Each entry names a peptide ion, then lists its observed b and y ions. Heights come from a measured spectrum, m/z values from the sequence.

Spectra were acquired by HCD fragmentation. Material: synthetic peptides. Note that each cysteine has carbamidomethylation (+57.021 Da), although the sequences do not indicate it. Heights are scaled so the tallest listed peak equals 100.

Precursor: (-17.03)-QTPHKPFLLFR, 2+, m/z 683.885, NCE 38
175.119  16 "y1"
310.140  5 "b3"
322.187  4 "y2"
435.271  3 "y3"
447.199  12 "b4"
548.355  3 "y4"
575.294  11 "b5"
577.845  1 "y9^2+"
695.424  4 "y5"
792.477  100 "y6"
920.572  20 "y7"
1057.630  7 "y8"

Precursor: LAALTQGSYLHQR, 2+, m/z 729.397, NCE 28
175.119  11 "y1"
185.128  40 "b2"
256.166  100 "b3"
303.178  27 "y2"
369.250  17 "b4"
430.722  1 "y7^2+"
440.236  35 "y3"
470.297  12 "b5"
494.752  9 "y8^2+"
545.275  34 "y9^2+"
553.320  20 "y4"
598.356  7 "b6"
601.817  36 "y10^2+"
637.336  60 "y11^2+"
655.377  3 "b7"
672.855  19 "y12^2+"
716.384  18 "y5"
742.409  2 "b8"
803.416  21 "y6"
860.437  93 "y7"
905.473  3 "b9"
988.496  67 "y8"
1018.557  3 "b10"
1089.544  97 "y9"
1155.616  9 "b11"
1202.628  15 "y10"
1273.665  13 "y11"
1283.674  4 "b12"
1344.702  1 "y12"

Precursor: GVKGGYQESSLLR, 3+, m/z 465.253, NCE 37
157.097  11 "b2"
175.119  57 "y1"
285.192  1 "b3"
288.203  34 "y2"
342.214  3 "b4"
399.235  14 "b5"
401.287  31 "y3"
488.319  62 "y4"
562.298  27 "b6"
575.351  100 "y5"
610.320  2 "b12^2+"
690.357  7 "b7"
704.394  56 "y6"
819.400  2 "b8"
832.452  2 "y7"
1052.537  1 "y9"
1109.559  2 "y10"

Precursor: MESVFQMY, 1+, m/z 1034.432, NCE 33
182.081  56 "y1"
261.090  100 "b2"
313.122  38 "y2"
348.122  90 "b3"
447.191  26 "b4"
588.249  8 "y4"
594.259  14 "b5"
722.318  13 "b6"

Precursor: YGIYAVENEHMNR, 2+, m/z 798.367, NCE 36
175.119  18 "y1"
221.092  48 "b2"
289.162  22 "y2"
334.176  49 "b3"
420.202  21 "y3"
497.239  6 "b4"
514.733  8 "y8^2+"
550.251  6 "y9^2+"
557.261  45 "y4"
631.783  6 "y10^2+"
686.304  13 "y5"
800.347  43 "y6"
929.389  70 "y7"
1028.458  67 "y8"
1099.495  100 "y9"
1262.558  69 "y10"

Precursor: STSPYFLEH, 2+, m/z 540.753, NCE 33
156.077  100 "y1"
189.087  30 "b2"
285.119  39 "y2"
354.671  5 "y5^2+"
398.203  38 "y3"
403.198  91 "y6^2+"
446.714  12 "y7^2+"
545.272  76 "y4"
708.335  57 "y5"
805.388  65 "y6"
892.420  31 "y7"

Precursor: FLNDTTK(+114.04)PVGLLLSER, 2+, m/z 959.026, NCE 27
175.119  6 "y1"
261.160  5 "b2"
375.203  3 "b3"
391.194  9 "y3"
490.230  6 "b4"
504.278  6 "y4"
591.277  7 "b5"
613.367  3 "y10^2+"
617.362  7 "y5"
663.891  2 "y11^2+"
692.325  3 "b6"
730.446  2 "y6"
771.928  3 "y13^2+"
787.467  17 "y7"
828.949  8 "y14^2+"
885.491  3 "y15^2+"
934.463  20 "b7"
983.588  100 "y9"
1130.584  3 "b9"
1225.726  15 "y10"
1326.774  12 "y11"
1427.822  6 "y12"
1542.849  4 "y13"
1656.891  3 "y14"

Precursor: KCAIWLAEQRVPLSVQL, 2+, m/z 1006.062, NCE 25
260.160  19 "y2"
289.133  8 "b2"
359.229  5 "y3"
360.170  9 "b3"
446.261  6 "y4"
473.254  28 "b4"
656.398  82 "y6"
659.333  20 "b5"
678.366  5 "b11^2+"
726.893  6 "b12^2+"
755.466  11 "y7"
772.417  32 "b6"
783.435  33 "b13^2+"
826.951  29 "b14^2+"
843.455  18 "b7"
876.485  75 "b15^2+"
911.567  11 "y8"
940.514  100 "b16^2+"
942.014  5 "y16^2+"
972.497  15 "b8"
1039.626  19 "y9"
1100.556  8 "b9"
1168.668  16 "y10"
1239.706  29 "y11"
1256.657  9 "b10"
1352.790  15 "y12"
1355.725  33 "b11"
1538.869  7 "y13"

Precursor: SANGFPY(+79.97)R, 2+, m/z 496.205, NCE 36
159.076  15 "b2"
175.119  20 "y1"
330.141  5 "b4"
331.639  1 "y4^2+"
418.149  5 "y2"
515.201  100 "y3"
662.270  13 "y4"
719.291  29 "y5"
817.292  4 "b7"
833.334  16 "y6"

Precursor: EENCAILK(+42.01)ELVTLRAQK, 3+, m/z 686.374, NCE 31
147.113  12 "y1"
259.092  19 "b2"
408.259  4 "y7^2+"
502.310  14 "y4"
529.322  17 "y9^2+"
604.203  4 "b5"
614.375  53 "y10^2+"
615.394  15 "y5"
670.917  100 "y11^2+"
716.441  62 "y6"
727.459  76 "y12^2+"
762.977  63 "y13^2+"
815.510  34 "y7"
842.993  30 "y14^2+"
900.014  32 "y15^2+"
928.594  33 "y8"
1057.636  53 "y9"
1227.742  20 "y10"
1340.826  10 "y11"

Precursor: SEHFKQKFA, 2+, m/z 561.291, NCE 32
217.082  12 "b2"
237.123  45 "y2"
354.141  63 "b3"
365.218  18 "y3"
379.185  1 "b6^2+"
443.233  41 "b7^2+"
453.253  100 "y7^2+"
493.277  7 "y4"
501.209  24 "b4"
516.767  82 "b8^2+"
517.775  4 "y8^2+"
621.372  23 "y5"
629.304  14 "b5"
757.363  17 "b6"
768.440  32 "y6"
885.458  16 "b7"
905.499  14 "y7"